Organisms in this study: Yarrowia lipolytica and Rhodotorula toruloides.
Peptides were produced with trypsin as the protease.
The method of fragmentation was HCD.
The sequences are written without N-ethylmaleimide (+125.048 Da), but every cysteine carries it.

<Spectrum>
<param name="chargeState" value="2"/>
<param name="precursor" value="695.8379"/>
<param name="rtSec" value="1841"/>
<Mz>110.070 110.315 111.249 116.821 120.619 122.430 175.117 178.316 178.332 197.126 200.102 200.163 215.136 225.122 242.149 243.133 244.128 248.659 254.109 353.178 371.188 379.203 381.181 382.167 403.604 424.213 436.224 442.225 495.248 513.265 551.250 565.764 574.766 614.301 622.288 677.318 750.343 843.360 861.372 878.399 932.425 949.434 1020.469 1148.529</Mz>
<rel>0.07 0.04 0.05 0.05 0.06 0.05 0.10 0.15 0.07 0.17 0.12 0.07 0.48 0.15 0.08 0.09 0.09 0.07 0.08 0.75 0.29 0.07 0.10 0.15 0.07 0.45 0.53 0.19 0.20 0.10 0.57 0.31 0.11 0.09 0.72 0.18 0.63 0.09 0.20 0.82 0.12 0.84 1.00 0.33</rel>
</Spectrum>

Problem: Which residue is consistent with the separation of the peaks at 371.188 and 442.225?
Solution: Measured gap 71.037 versus residue mass 71.037: a match to alanine (A).

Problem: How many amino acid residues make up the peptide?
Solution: Number of residues: 13.

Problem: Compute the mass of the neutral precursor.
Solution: Neutral mass: 1389.661 Da; formula: (m/z − 1.00728) × 2.

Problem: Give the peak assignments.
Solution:
| m/z | ion |
|---|---|
| 175.117 | y1 +R |
| 379.203 | y3 +GF |
| 436.224 | y4 +G |
| 551.250 | y5 +N[Deamidated] |
| 622.288 | y6 +A |
| 750.343 | y7 +Q |
| 878.399 | y8 +Q |
| 949.434 | y9 +A |
| 1020.469 | y10 +A |
| 1148.529 | y11 +Q |
| 574.766 | y11²⁺ |
| 243.133 | b2 +EI |
| 371.188 | b3 +Q |
| 442.225 | b4 +A |
| 513.265 | b5 +A |
| 861.372 | y8-NH3 |
| 932.425 | y9-NH3 |
| 225.122 | b2-H2O |
| 353.178 | b3-H2O |
| 424.213 | b4-H2O |
| 495.248 | b5-H2O |
| 215.136 | a2 |
| 200.102 | internal-QA |
| 242.149 | internal-IQ |

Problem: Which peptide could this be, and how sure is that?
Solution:
1) EIQAAQQAN[Deamidated]GGFR 0.99

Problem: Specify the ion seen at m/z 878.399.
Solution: It is y8 at m/z 878.399: the last 8 residues (QQANGGFR), charge 1+.

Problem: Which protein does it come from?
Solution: TBP-associated factor 12 (Rt10032_c10g4356, A0A511KJ08, Rhodotorula toruloides), residues 329 to 341 (other genes whose proteins hold it: 2).